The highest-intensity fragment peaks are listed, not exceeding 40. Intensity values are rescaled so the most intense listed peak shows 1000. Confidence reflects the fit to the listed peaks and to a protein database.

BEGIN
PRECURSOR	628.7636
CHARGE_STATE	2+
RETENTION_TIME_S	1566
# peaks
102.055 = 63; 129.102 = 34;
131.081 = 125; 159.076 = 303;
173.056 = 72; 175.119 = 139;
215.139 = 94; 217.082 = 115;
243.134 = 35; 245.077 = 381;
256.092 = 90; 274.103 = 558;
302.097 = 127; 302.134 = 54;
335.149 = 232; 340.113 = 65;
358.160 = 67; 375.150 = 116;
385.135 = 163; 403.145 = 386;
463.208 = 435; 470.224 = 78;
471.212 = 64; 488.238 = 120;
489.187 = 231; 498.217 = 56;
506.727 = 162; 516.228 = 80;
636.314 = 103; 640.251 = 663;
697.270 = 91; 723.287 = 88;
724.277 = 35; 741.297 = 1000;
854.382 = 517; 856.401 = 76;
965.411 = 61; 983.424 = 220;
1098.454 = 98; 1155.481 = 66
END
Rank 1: SEGELENYC[+57.0215]R (prob. 0.70); something else (prob. 0.30)
Observed mass: 1255.513 Da
Assignments: E immonium = 102.055, y(1) = 175.119, int(EL-CO) = 215.139, b(2) = 217.082, int(EL) = 243.134, b(3)-H2O = 256.092, b(3) = 274.103, y(2) = 335.149, a(4) = 375.150, b(4)-H2O = 385.135, b(4) = 403.145, a(5) = 488.238, y(3) = 498.217, b(5) = 516.228, y(5)-H2O = 723.287, y(5)-NH3 = 724.277, y(5) = 741.297, y(6) = 854.382, y(7)-H2O = 965.411, y(7) = 983.424

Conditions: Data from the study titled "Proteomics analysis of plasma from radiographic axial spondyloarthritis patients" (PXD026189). The sample was obtained from Homo sapiens. Experimental condition: material: depleted plasma; time: baseline; treatment: none (pre-treatment); clinical group: axial spondyloarthritis, responder. The sample was digested using trypsin. The mass spectrometer used for acquisition was Q Exactive HF.